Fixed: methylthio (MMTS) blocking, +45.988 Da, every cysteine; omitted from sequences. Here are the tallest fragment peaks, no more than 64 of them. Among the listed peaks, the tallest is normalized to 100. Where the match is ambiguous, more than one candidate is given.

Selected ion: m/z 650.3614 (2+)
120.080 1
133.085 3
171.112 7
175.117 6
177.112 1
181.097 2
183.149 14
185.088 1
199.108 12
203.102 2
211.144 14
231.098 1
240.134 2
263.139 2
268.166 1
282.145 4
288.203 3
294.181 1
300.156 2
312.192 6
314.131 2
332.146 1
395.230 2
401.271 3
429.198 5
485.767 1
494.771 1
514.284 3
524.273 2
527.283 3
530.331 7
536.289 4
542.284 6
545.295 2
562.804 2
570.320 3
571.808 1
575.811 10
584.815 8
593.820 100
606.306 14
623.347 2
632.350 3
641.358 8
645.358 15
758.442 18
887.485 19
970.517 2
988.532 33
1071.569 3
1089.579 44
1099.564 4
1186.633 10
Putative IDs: {"LPTTEIDELLR": "99%"}
Modifications: none
Calculated monoisotopic mass: 1298.7082 Da
Precursor mass error: +0.1 ppm
Intensity explained: 86%
Cleavages seen: 9 of 10
Protein: Peptidase A1 domain-containing protein (HPBE_LOCUS26279, A0A183GUB0)
Protein positions: 77-87
Neutral mass: 1298.708 Da
Peaks accounted for:
120.080 1 ?
133.085 3 ?
171.112 7 int. PT-CO
175.117 6 y1
177.112 1 ?
181.097 2 int. PT-H2O
183.149 14 a2
185.088 1 ?
199.108 12 int. PT
203.102 2 int. TT
211.144 14 b2
231.098 1 int. TE
240.134 2 ?
263.139 2 ?
268.166 1 ?
282.145 4 int. PTT-H2O
288.203 3 y2
294.181 1 b3-H2O
300.156 2 int. PTT
312.192 6 b3
314.131 2 ?
332.146 1 int. TTE
395.230 2 b4-H2O
401.271 3 ?
429.198 5 int. PTTE
485.767 1 y8-H2O++
494.771 1 y8++
514.284 3 a5
524.273 2 b5-H2O
527.283 3 ?
530.331 7 y4
536.289 4 y9-H2O++
542.284 6 b5
545.295 2 y9++
562.804 2 ?
570.320 3 ?
571.808 1 ?
575.811 10 ?
584.815 8 y10-H2O++
593.820 100 y10++
606.306 14 ?
623.347 2 ?
632.350 3 ?
641.358 8 prec-H2O++
645.358 15 y5
758.442 18 y6
887.485 19 y7
970.517 2 y8-H2O
988.532 33 y8
1071.569 3 y9-H2O
1089.579 44 y9
1099.564 4 ?
1186.633 10 y10

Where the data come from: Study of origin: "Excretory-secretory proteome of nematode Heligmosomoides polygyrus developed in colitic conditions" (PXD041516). Species of origin: Heligmosomoides polygyrus bakeri. Sample conditions: material: excretory-secretory products; time: L4 stage (6 days post infection). The proteins underwent trypsin digestion. What were the spectra measured on? LTQ Orbitrap Elite.